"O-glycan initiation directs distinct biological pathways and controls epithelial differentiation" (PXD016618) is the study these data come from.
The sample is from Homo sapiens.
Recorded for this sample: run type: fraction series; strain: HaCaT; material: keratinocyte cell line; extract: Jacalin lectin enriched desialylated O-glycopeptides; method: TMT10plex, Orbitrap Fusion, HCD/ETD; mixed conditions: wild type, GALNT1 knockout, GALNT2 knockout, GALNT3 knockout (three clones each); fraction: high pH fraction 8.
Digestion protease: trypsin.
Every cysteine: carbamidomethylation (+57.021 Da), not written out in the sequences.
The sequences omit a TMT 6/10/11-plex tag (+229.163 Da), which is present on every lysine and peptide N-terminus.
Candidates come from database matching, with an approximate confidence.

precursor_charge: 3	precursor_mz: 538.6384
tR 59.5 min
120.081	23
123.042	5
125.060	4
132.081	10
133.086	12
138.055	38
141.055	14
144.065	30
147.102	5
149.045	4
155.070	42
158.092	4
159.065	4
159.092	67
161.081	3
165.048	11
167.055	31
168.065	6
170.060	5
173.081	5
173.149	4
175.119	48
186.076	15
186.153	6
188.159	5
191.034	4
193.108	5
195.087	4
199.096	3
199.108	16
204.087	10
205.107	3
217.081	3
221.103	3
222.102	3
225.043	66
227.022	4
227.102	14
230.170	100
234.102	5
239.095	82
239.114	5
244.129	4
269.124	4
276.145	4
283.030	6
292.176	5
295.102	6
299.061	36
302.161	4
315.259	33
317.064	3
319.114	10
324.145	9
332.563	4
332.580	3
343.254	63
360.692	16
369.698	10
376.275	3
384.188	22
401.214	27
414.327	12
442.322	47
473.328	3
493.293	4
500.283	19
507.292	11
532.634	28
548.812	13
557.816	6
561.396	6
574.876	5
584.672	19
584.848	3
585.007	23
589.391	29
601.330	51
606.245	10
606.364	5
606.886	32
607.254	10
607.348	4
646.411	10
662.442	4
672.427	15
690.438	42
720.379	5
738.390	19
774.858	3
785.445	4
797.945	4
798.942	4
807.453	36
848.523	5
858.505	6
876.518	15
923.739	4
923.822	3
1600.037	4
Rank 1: LVFTWHTVPER
Confidence in the match: secure, 99%
Mods: only the fixed ones; Formula: C74[13C]4H117N18[15N]O18; Monoisotopic mass: 1612.8929 Da; Precursor mass error: +0.3 ppm; Intensity explained: 55%; Bonds covered: 9 of 10; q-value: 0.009; Protein match: Polypeptide N-acetylgalactosaminyltransferase 12 (GALNT12, Q8IXK2); Residues: 283-293; Protein's organism: Homo sapiens; Observed mass: 1612.893 Da; Stretches of unproven order: P9-E10
Assigned peaks: {"120.081": "imm F", "158.092": "y1-NH3", "159.092": "imm W", "175.119": "y1", "199.108": "internal PE-CO", "221.103": "internal HT-H2O", "227.102": "internal PE", "230.170": "tag ion", "239.114": "internal HT", "315.259": "a1", "324.145": "internal WH", "343.254": "b1", "360.692": "y6-H2O++", "369.698": "y6++", "384.188": "y3-NH3", "401.214": "y3", "414.327": "a2", "442.322": "b2", "500.283": "y4", "507.292": "b6++", "532.634": "precursor-H2O+++", "548.812": "b7-H2O++", "557.816": "b7++", "561.396": "a3", "589.391": "b3", "601.330": "y5", "607.348": "b8++", "662.442": "a4", "672.427": "b4-H2O", "690.438": "b4", "720.379": "y6-H2O", "738.390": "y6", "807.453": "precursor++", "848.523": "a5", "858.505": "b5-H2O", "876.518": "b5"}